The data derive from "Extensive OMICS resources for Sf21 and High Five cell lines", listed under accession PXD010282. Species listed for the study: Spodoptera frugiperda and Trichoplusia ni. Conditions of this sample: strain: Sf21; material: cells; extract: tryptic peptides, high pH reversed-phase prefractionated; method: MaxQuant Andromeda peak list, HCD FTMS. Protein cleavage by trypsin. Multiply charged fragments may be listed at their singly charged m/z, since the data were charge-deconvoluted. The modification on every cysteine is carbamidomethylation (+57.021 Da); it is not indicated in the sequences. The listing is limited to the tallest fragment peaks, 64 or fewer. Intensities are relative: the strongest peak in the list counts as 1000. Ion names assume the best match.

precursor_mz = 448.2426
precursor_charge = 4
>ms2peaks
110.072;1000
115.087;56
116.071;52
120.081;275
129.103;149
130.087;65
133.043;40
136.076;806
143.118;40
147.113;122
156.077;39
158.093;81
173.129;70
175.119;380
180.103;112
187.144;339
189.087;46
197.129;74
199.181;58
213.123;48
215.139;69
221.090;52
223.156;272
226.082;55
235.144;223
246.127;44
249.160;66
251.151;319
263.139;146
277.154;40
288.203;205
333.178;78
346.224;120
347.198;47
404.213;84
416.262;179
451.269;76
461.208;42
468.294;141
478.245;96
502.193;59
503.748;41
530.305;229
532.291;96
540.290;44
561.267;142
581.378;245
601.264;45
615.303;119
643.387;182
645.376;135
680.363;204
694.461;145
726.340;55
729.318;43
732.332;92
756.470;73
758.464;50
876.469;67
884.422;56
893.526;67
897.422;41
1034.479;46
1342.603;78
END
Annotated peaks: y1 = 175.119 | y4 = 416.262 | y5 = 530.305 | y6 = 643.387 | y7 = 756.470 | y8 = 893.526 | b8 = 897.422 | b9 = 1034.479 | y1-NH3 = 158.093 | b2-CH4SO = 197.129 | imm. H = 110.072
Candidates, best first:
1. LM(+15.99)QNHTGVHLLNAAVR: good, 90%
Monoisotopic mass: 1788.9417 Da
Explained intensity: 27%
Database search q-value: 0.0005
Residues the ladder does not order: L1-V8, A13-V15